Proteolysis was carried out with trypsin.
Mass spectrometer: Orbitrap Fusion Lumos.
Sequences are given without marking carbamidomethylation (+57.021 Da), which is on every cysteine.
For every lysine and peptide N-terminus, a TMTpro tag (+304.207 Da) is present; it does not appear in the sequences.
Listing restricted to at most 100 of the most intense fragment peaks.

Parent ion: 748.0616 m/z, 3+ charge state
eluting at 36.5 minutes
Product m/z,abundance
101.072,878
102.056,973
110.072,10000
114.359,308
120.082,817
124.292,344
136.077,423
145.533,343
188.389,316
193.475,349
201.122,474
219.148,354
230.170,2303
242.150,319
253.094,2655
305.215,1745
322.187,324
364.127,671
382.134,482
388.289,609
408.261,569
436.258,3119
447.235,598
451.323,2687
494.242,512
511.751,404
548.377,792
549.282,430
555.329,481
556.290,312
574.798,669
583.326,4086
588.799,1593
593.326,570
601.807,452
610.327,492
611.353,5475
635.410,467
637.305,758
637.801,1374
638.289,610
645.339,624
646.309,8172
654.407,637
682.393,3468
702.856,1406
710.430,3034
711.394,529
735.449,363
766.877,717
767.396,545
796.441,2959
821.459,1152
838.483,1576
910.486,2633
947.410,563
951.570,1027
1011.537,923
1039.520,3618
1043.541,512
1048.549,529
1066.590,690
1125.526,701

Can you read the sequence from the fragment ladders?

Precursor record: m/z 748.0616 | charge 3+ | neutral mass 2241.163 Da.

y series, C-terminal end first, starting from the mass of water plus a proton (19.018):
y1 451.323: +432.305 = K(+304.21)
y2 611.353: +160.030 = C(+57.02)
y3 710.430: +99.077 = V
y4 838.483: +128.053 = Q
y5 951.570: +113.087 = L/I
y6 1066.590: +115.020 = D
Delta (MH+ - last y): 1175.58 = a gap, not read here

Start at 1.007 (a proton) and follow the b series from the N-terminus:
b1 436.258: +435.251 = M with the terminal +304.21
b2 583.326: +147.068 = F
b3 682.393: +99.067 = V
b4 796.441: +114.048 = N
b5 910.486: +114.045 = N
b6 1039.520: +129.034 = E

Between the cleavages of b 1039.520 and y 1066.590, by the precursor mass: 137.07 = H

It matches MFVNNEHDLQVCK, which is 2241.153 Da by calculation. The steps do not tell L from I, so the letters chosen there are not shown by the ladders.

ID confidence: 99%
Identified fragments: 101.072 [Q immonium], 102.056 [E immonium], 110.072 [H immonium], 120.082 [F immonium], 242.150 [internal-LQ], 253.094 [internal-HD], 305.215 [tag ion], 408.261 [a_1], 436.258 [b_1], 451.323 [y_1], 494.242 [internal-HDLQ], 555.329 [a_2], 583.326 [b_2], 588.799 [b_7++], 593.326 [y_7-H2O++], 611.353 [y_2], 637.305 [b_8-H2O++], 637.801 [b_8-NH3++], 646.309 [b_8++], 654.407 [a_3], 682.393 [b_3], 702.856 [b_9++], 710.430 [y_3], 766.877 [b_10++], 796.441 [b_4], 821.459 [y_4-NH3], 838.483 [y_4], 910.486 [b_5], 951.570 [y_5], 1011.537 [a_6], 1039.520 [b_6], 1066.590 [y_6]